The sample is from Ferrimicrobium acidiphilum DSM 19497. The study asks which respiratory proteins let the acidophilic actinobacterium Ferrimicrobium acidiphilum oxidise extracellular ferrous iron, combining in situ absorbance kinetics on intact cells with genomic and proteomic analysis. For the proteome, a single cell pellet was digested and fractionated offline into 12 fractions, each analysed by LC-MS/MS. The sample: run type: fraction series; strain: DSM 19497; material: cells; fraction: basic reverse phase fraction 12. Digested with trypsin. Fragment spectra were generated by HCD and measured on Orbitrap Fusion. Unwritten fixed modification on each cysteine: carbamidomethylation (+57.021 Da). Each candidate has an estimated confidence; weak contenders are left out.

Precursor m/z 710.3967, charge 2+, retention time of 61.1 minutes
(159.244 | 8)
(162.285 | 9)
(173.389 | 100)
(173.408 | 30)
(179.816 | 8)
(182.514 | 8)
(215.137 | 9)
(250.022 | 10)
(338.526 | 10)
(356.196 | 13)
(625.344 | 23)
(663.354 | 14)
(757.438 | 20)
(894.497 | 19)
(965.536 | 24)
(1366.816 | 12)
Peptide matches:
  VANAVAHPSIVWR (fairly confident, 90%)
Mods: none | Explained intensity: 36% | Backbone bonds with an ion: 5 of 12 | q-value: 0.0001 | Protein match: D-alanyl-D-alanine carboxypeptidase (FEAC_08450, A0A0D8FWD0) | Residues the ladder does not order: V1-A2, N3-A4, P8-R13
Interpreted peaks:
- 356.196: b4
- 625.344: y11^2+
- 663.354: b7
- 757.438: y6
- 894.497: y7
- 965.536: y8